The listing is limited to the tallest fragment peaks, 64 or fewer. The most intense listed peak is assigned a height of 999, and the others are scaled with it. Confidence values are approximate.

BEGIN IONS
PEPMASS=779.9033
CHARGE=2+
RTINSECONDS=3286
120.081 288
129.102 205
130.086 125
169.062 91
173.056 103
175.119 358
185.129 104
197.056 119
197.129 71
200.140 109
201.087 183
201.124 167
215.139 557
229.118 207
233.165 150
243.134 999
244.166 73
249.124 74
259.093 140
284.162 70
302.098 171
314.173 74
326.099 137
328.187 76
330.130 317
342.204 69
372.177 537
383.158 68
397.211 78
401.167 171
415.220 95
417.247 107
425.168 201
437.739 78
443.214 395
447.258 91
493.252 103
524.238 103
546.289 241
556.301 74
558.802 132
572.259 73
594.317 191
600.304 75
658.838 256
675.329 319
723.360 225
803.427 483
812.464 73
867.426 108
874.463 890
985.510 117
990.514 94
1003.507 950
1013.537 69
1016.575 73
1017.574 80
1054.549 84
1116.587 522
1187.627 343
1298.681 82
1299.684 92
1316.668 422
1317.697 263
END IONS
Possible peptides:
* LEEALEAKEELER: almost certain, 99%
Chemical formula: C66H111N17O26
Share of listed intensity explained: 69%
Bond coverage: 11 of 12
Organism: Homo sapiens
Order not shown by the fragments: L11-E12
Ions assigned: 175.119 y(1) | 185.129 AL internal | 200.140 AK internal | 201.087 EA internal | 215.139 a(2) | 243.134 b(2) | 259.093 EE internal | 314.173 EAL internal | 330.130 EEA internal | 372.177 b(3) | 415.220 a(4) | 417.247 y(3) | 437.739 y(7)²⁺ | 443.214 b(4) | 493.252 y(8)-H2O²⁺ | 546.289 y(4) | 556.301 b(5) | 558.802 y(9)²⁺ | 594.317 y(10)²⁺ | 658.838 y(11)²⁺ | 675.329 y(5) | 723.360 y(12)²⁺ | 803.427 y(6) | 874.463 y(7) | 1003.507 y(8) | 1116.587 y(9) | 1187.627 y(10) | 1316.668 y(11)

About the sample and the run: This one is from Homo sapiens. Sample details: clinical group: histologically normal; time: adult; material: rectum; extract: SDS-PAGE gel protein fractionation; method: gel fractionation, LTQ Orbitrap Elite; fraction: 06. Fragmentation method: HCD.